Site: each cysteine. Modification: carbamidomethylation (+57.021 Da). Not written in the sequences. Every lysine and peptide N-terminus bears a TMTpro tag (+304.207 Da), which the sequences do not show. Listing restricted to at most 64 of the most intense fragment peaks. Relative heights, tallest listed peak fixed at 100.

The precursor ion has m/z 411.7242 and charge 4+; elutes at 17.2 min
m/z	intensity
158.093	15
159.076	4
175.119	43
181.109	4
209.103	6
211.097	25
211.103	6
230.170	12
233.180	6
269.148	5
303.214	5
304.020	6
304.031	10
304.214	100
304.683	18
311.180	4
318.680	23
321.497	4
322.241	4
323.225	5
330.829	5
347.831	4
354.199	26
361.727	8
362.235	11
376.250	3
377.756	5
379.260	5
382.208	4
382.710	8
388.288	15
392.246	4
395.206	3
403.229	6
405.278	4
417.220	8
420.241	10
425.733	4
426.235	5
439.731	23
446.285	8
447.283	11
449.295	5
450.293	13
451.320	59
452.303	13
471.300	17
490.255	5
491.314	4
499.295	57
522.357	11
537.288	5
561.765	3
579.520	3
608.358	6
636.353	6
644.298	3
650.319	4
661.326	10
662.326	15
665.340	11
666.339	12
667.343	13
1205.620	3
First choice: GHHAGNEDAK 99%
PTMs: only the fixed ones
Elemental formula: C57[13C]14H112N18[15N]4O22
Calculated monoisotopic mass: 1642.8673 Da
Intensity explained: 33%
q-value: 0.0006
Protein's organism: Rattus norvegicus
Precursor neutral mass: 1642.868 Da
Residues the ladder does not order: E7-D8
Annotated peaks:
158.093	15	none
159.076	4	none
175.119	43	none
181.109	4	none
209.103	6	none
211.097	25	none
211.103	6	none
230.170	12	none
233.180	6	none
269.148	5	none
303.214	5	none
304.020	6	none
304.031	10	none
304.214	100	none
304.683	18	none
311.180	4	none
318.680	23	b_3++
321.497	4	none
322.241	4	none
323.225	5	none
330.829	5	none
347.831	4	none
354.199	26	b_4++
361.727	8	none
362.235	11	b_1
376.250	3	none
377.756	5	none
379.260	5	none
382.208	4	none
382.710	8	b_5++
388.288	15	none
392.246	4	none
395.206	3	none
403.229	6	none
405.278	4	none
417.220	8	none
420.241	10	none
425.733	4	none
426.235	5	none
439.731	23	b_6++
446.285	8	none
447.283	11	none
449.295	5	none
450.293	13	none
451.320	59	y_1
452.303	13	none
471.300	17	a_2
490.255	5	none
491.314	4	none
499.295	57	b_2
522.357	11	y_2
537.288	5	none
561.765	3	b_8++
579.520	3	none
608.358	6	a_3
636.353	6	b_3
644.298	3	none
650.319	4	none
661.326	10	none
662.326	15	none
665.340	11	none
666.339	12	none
667.343	13	none
1205.620	3	none

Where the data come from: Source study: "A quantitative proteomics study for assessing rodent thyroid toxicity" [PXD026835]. The specimen is from Rattus norvegicus. Tissue lysed in RIPA buffer with inhibitors; SP3 digestion with trypsin; TMTpro 16-plex labelling; two fractions; nano-LC (UltiMate 3000, NanoMate ESI) on Q Exactive HF, top-15 data-dependent acquisition. Sample details: strain: Wistar (RjHan:WI), male; material: liver; fraction: 1. Proteins were digested with trypsin. Note that the data were acquired on Q Exactive HF with HCD fragmentation.